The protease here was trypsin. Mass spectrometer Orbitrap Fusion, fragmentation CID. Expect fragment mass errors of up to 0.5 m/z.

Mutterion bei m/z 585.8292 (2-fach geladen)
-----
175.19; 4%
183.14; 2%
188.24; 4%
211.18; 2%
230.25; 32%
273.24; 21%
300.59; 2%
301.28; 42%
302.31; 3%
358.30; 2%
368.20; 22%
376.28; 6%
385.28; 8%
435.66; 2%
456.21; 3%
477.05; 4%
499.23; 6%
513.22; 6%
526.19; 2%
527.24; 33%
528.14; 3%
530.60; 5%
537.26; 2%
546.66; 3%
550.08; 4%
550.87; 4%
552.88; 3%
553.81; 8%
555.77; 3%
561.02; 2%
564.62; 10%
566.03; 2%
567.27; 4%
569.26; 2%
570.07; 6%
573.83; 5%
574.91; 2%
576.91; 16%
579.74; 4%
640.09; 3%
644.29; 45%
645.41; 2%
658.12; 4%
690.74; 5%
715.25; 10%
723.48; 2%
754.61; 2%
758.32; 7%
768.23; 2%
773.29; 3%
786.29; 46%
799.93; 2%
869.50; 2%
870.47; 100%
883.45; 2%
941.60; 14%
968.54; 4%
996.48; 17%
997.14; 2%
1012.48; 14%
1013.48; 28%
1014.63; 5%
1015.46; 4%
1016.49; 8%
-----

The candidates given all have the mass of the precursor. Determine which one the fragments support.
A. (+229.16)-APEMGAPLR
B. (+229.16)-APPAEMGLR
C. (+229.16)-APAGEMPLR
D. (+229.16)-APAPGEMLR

A, which is (+229.16)-APEMGAPLR.

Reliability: 99%
Marked peaks: y1 175.19; y3 385.28; y4 456.21; y5 513.22; y6 644.29; y7 773.29; y8 870.47; b1 301.28; b3 527.24; b5 715.25; b6 786.29; b7 883.45; b8 996.48; y3-NH3 368.20; a1 273.24; a3 499.23; a6 758.32; p-H2O 2+ 576.91; b3 isotope 528.14; y6 isotope 645.41